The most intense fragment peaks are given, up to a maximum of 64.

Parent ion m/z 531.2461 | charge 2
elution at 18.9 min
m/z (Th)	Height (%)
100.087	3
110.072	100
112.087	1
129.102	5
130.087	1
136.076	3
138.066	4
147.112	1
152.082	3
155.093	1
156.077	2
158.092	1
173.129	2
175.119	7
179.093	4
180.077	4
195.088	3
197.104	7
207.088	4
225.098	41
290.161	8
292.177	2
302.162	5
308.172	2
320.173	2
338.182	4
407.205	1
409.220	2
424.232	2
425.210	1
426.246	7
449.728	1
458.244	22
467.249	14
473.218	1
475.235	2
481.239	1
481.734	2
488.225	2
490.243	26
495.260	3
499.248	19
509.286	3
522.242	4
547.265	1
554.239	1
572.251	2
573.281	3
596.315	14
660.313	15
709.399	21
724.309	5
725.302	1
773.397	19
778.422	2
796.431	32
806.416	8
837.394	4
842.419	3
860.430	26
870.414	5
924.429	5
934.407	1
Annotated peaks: 110.072 H immonium, 112.087 R-NH3 immonium, 158.092 y1-NH3, 175.119 y1, 197.104 a2, 207.088 b2-H2O, 225.098 b2, 320.173 b3-H2O, 338.182 b3, 407.205 b4-H2O, 425.210 b4, 426.246 y4-CH4SO, 473.218 y4-NH3, 490.243 y4, 499.248 precursor-CH4SO²⁺, 522.242 precursor-H2O²⁺, 554.239 b5-H2O, 572.251 b5, 573.281 y5-CH4SO, 660.313 y6-CH4SO, 724.309 y6, 773.397 y7-CH4SO, 837.394 y7, 860.430 y8-CH4SO, 924.429 y8
Interpretation: HSISM[+15.9949]PAM[+15.9949]R - almost certain
Precursor mass error: -1.6 ppm
Intensity explained: 61%
Neutral mass: 1060.478 Da
Residues whose order the peaks leave open: P6-M8

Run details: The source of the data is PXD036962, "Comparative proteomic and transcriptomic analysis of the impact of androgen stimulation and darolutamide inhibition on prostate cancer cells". The biological source of the sample is Homo sapiens. Recorded for this sample: strain: VCaP; material: prostate cancer cell line. Peptides were produced with trypsin as the protease. The spectra come from Q Exactive Plus, and fragmentation was by HCD.